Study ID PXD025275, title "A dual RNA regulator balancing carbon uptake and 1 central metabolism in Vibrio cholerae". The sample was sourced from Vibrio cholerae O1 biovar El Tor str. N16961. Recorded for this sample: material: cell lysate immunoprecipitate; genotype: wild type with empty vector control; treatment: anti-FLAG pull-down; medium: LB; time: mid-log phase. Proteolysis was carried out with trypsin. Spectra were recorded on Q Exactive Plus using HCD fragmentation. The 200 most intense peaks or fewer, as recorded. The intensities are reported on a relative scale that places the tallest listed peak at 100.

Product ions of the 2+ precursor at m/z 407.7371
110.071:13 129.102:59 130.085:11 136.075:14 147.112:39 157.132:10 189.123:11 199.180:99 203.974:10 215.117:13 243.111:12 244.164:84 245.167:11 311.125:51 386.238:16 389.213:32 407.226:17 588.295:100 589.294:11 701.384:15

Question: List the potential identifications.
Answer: LISDAAPK, very high

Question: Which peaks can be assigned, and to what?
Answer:
mz,ion
147.11,y1
244.16,y2
386.24,y4
588.30,y6
701.38,y7
129.10,y1-H2O
130.09,y1-NH3
199.18,a2
245.17,y2 M+1
589.29,y6 M+1

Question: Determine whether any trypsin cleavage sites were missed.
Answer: There are none.

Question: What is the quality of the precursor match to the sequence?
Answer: That is an error of 0.0 ppm, since the calculated m/z is 407.7371.

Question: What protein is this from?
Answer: Ribosomal RNA small subunit methyltransferase H (rsmH, Q9KPF9), residues 189 to 196.

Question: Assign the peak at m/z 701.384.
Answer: That's y7 at m/z 701.384, in other words the last 7 residues (ISDAAPK), charge 1+.